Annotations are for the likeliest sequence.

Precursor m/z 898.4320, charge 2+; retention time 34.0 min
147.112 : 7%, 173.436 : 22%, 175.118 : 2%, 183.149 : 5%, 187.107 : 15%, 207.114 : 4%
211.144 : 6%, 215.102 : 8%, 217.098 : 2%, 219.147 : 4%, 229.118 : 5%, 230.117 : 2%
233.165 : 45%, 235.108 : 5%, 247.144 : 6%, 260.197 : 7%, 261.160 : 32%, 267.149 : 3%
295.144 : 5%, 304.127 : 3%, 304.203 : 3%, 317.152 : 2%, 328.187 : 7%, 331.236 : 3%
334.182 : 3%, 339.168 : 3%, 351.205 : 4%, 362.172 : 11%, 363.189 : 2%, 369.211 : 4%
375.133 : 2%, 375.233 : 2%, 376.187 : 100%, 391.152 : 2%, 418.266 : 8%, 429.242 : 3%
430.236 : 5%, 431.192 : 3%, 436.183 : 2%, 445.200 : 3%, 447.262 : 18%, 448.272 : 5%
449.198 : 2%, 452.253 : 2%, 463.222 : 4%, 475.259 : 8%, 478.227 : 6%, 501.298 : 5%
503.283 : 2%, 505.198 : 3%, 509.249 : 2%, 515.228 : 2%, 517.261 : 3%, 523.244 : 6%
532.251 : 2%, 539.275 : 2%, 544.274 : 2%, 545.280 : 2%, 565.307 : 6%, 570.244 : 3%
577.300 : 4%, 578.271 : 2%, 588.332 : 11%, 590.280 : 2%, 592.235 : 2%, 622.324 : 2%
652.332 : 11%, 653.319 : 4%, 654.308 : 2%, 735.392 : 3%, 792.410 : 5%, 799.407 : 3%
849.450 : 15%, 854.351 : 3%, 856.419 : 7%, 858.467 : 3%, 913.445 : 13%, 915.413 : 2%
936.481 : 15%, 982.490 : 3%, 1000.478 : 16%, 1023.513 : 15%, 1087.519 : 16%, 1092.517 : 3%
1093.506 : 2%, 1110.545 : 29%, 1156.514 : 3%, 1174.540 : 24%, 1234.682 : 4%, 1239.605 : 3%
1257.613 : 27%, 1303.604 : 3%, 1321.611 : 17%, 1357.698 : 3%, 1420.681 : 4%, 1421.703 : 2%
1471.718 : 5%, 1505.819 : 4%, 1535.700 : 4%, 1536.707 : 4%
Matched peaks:
147.112	y1 +K
260.197	y2 +L
331.236	y3 +A
418.266	y4 +S
565.307	y5 +M[Oxidation]
652.332	y6 +S
799.407	y7 +F
856.419	y8 +G
913.445	y9 +G
1000.478	y10 +S
1087.519	y11 +S
1174.540	y12 +S
1321.611	y13 +F
1420.681	y14 +V
1535.700	y15 +D
261.160	b2 +FL
376.187	b3 +D
475.259	b4 +V
622.324	b5 +F
588.332	y6-CH4SO
849.450	y9-CH4SO
936.481	y10-CH4SO
1023.513	y11-CH4SO
1110.545	y12-CH4SO
1257.613	y13-CH4SO
1303.604	y13-H2O
1471.718	y15-CH4SO
233.165	a2
447.262	a4
187.107	internal-DV-CO
207.114	internal-FS-CO
215.102	internal-DV
217.098	internal-FS-H2O
219.147	internal-VF-CO
229.118	internal-LD
235.108	internal-FS
247.144	internal-VF
328.187	internal-LDV
362.172	internal-DVF
1536.707	y15 13C
Top candidate: FLDVFSSSGGFSM[Oxidation]SALK
P(correct): 99%
Monoisotopic mass: 1794.8498 Da
Mass error: -0.2 ppm
Intensity explained: 72%
Cleavages seen: 15 of 16
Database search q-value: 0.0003
Protein match: Met-10+ like-protein (HMPREF0397_0168, D5RAD3)
Position in protein: 220-236
Taxon: Fusobacterium nucleatum

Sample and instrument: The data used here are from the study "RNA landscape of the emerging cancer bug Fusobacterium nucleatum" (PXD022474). Taxonomy: Fusobacterium nucleatum subsp. nucleatum ATCC 23726. Sample conditions: strain: ATCC 23726. The digesting enzyme was trypsin. These are HCD spectra acquired on Orbitrap Fusion.